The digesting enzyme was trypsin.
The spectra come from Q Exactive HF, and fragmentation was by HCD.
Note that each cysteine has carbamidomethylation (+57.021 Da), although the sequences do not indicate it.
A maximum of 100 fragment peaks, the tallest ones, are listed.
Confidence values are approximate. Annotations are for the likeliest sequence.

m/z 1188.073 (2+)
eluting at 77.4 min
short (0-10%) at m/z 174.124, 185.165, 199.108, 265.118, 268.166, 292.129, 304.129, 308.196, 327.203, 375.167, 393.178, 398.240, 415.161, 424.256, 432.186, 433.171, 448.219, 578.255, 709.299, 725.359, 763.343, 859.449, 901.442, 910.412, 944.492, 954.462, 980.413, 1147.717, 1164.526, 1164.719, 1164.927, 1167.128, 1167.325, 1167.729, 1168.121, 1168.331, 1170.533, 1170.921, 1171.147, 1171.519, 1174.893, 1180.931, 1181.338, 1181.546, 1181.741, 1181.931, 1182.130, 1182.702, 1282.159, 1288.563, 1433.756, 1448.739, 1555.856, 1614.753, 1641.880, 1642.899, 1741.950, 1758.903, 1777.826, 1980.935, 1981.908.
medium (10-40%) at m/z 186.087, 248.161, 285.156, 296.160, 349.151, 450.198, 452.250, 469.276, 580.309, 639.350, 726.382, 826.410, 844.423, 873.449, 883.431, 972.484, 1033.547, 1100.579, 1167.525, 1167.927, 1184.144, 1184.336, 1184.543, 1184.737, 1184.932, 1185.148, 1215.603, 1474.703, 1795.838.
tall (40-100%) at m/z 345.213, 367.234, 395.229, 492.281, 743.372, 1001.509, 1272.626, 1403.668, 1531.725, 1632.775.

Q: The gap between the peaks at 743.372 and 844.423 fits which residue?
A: The step is 101.051; threonine (T) has residue mass 101.048 and matches it.

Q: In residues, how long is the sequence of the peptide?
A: The peptide is 23 residues long.

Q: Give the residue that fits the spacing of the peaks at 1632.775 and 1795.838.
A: The step is 163.063; tyrosine (Y) has residue mass 163.063 and matches it.

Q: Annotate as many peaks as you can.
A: 345.213 = y(3); 395.229 = b(4); 1272.626 = y(12); 743.372 = b(7); 367.234 = a(4); 1531.725 = y(15); 1403.668 = y(13); 492.281 = y(4); 1632.775 = y(16); 1001.509 = y(9); 452.250 = b(5); 580.309 = b(6); 285.156 = int(VGQ); 726.382 = y(6); 1795.838 = y(17); 1100.579 = y(10); 883.431 = b(9)-H2O; 873.449 = y(7); 296.160 = b(3); 1474.703 = y(14); 844.423 = b(8); 1215.603 = y(11); 826.410 = b(8)-H2O; 186.087 = int(GQ); 639.350 = y(5); 972.484 = b(10); 248.161 = y(2); 349.151 = int(GQY); 450.198 = int(GQYT); 944.492 = y(8); 393.178 = int(QYT); 327.203 = y(3)-H2O; 265.118 = int(YT); 954.462 = b(10)-H2O; 199.108 = int(PT); 448.219 = int(VGQY); 375.167 = int(QYT-H2O); 292.129 = int(QY); 398.240 = int(LVGQ); 725.359 = b(7)-H2O; 268.166 = a(3); 1777.826 = y(17)-H2O; 901.442 = b(9); 1614.753 = y(16)-H2O; 424.256 = a(5)

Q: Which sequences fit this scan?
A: (pyro)-QALVGQYTGAMGDVGAFSFFPTK, secure, 99%

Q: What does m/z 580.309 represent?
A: m/z 580.309 is assigned as b(6), that is, the first 6 residues (QALVGQ), charge 1+.

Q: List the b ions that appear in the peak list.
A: b3, b4, b5, b6, b7, b8, b9 and b10.

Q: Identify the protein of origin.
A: Pleiotropic regulatory protein (degT, P74668), residues 183 to 205.